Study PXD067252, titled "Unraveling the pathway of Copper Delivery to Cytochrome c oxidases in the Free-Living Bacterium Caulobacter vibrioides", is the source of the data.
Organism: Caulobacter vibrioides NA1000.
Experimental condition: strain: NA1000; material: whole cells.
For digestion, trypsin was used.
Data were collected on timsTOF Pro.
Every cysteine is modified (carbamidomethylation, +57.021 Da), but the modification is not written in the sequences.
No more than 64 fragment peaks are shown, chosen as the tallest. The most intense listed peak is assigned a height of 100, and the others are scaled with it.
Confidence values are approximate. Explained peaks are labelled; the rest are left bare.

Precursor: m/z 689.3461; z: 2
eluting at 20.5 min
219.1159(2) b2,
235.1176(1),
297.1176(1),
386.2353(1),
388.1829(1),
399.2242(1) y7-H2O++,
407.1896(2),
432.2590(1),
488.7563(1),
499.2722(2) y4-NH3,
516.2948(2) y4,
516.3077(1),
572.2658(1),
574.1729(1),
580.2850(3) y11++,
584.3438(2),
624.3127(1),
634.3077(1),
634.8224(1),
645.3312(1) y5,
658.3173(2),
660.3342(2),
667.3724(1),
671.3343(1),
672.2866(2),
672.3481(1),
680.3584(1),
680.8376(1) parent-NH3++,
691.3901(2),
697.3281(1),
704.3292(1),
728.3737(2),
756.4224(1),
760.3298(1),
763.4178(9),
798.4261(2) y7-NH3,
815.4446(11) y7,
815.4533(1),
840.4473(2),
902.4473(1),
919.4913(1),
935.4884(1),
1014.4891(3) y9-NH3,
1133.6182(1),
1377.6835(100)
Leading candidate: AFGATDAVEQGRR
Probability: 0.90
Other candidates: none
Modified residues: none | Calculated monoisotopic mass: 1376.6797 Da | Precursor mass error: -1.5 ppm | Explained intensity: 15% | Cleavages seen: 4 of 12 | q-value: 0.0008 | Species: Caulobacter vibrioides